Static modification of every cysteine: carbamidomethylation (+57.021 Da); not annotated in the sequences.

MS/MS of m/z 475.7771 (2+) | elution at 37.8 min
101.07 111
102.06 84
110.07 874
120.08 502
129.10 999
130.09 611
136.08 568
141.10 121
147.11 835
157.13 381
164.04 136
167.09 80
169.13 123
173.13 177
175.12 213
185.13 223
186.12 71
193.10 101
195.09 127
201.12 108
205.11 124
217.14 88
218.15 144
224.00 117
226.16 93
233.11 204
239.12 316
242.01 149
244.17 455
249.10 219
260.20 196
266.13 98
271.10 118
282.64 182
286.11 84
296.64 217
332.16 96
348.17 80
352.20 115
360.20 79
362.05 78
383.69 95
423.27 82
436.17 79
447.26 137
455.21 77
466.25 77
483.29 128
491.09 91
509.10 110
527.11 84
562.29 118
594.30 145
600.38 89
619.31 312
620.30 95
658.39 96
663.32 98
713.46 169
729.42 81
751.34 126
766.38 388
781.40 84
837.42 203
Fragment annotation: 147.11 (y1 +K), 244.17 (y2 +P), 266.13 (b2 +HQ), 466.25 (b4 +TV), 594.30 (b5 +Q), 129.10 (y1-H2O), 130.09 (y1-NH3), 226.16 (y2-H2O), 249.10 (b2-NH3), 101.07 (Imm-Q), 110.07 (Imm-H)
Assignment: HQTVQLPK
Est. probability: 99%
Mods: none
Elemental formula: C42H71N13O12
Calculated monoisotopic mass: 949.5345 Da
Explained intensity: 36%
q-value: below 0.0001
Order not shown by the fragments: H1-Q2, T3-V4

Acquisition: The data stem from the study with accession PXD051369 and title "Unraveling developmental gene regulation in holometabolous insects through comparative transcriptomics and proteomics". In terms of species, the sample is from Bombyx mori. Sample details: material: whole animal; time: egg, freshly laid (white); stage: egg. Proteins were subjected to digestion with trypsin. The instrument in this experiment was Orbitrap Exploris 480; ions were fragmented by HCD.